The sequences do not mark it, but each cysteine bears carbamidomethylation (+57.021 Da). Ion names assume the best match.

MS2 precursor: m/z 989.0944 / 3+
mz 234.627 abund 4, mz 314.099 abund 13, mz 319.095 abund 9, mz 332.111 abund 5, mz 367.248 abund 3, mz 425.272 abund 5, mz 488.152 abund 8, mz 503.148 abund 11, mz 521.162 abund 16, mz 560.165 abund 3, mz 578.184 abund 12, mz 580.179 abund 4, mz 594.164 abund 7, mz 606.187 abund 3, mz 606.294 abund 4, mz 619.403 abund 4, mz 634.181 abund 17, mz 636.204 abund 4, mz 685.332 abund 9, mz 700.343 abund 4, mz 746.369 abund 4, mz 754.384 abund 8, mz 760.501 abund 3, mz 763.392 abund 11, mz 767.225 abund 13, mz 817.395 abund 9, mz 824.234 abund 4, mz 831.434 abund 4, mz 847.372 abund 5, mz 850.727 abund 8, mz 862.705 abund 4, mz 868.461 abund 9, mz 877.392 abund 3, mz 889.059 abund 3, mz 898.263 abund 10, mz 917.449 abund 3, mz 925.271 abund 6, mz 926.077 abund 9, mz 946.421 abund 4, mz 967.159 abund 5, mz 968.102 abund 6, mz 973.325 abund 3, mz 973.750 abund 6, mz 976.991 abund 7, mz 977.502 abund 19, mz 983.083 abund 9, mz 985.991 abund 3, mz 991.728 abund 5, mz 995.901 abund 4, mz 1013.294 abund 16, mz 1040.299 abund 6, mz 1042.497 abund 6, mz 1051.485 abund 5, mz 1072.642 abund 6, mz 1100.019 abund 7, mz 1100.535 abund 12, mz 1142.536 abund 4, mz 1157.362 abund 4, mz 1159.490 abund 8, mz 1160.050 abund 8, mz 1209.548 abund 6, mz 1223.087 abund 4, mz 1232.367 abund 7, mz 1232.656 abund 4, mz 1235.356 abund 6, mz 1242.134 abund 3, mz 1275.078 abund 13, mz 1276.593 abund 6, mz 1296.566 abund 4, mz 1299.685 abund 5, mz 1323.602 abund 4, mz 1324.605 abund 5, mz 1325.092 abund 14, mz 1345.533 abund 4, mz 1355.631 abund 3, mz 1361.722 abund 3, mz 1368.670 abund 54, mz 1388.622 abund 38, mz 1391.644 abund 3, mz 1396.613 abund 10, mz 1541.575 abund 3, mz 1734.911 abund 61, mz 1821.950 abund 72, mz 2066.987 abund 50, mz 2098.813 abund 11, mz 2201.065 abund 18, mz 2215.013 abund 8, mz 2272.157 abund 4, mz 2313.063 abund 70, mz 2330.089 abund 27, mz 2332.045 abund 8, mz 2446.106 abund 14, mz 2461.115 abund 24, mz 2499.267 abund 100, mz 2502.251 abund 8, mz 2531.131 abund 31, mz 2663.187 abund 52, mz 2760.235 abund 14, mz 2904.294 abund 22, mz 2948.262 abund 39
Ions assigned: 314.099 [int EDS-H2O], 319.095 [b(2)], 332.111 [int EDS], 367.248 [int PLR], 503.148 [b(4)-H2O], 521.162 [b(4)], 606.294 [y(5)], 634.181 [b(5)-H2O], 754.384 [y(12)-NH3(2+)], 767.225 [b(6)], 898.263 [b(7)], 926.077 [y(23)(3+)], 976.991 [y(16)(2+)], 983.083 [precursor-H2O(3+)], 1013.294 [b(8)], 1100.019 [y(18)(2+)], 1368.670 [y(11)], 1388.622 [y(23)(2+)], 1734.911 [y(14)], 1821.950 [y(15)]
Candidates, best first:
- [+42.0106]-M[+15.9949]EDSMDMDMSPLRPQNYLFGCELK	fairly confident
Modified residues: acetylation on the N-terminus and oxidation on M1
Precursor error: +4.8 ppm
Share of listed intensity explained: 31%
Backbone bonds with an ion: 10 of 23
Protein match: Nucleophosmin (NPM1, P06748)
Organism: Homo sapiens
Order not shown by the fragments: D3-S4, M5-D6, P11-R13, P14-F19, G20-K24

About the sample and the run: In terms of species, the sample is from Homo sapiens. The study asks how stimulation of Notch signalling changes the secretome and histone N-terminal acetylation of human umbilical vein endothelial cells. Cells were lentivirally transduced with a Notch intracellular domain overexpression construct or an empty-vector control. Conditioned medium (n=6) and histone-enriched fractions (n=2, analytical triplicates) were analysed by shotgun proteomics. Conditioned medium acetone-precipitated, or histones extracted by kit; DTT/iodoacetamide, trypsin digestion, C18 stage-tip desalting; nanoElute C18 gradient 2-35% acetonitrile; timsTOF Pro DDA-PASEF positive mode. Experimental condition: strain: HUVEC; method: timsTOF Pro DDA-PASEF positive mode, C18 nanoLC. Digestion: trypsin.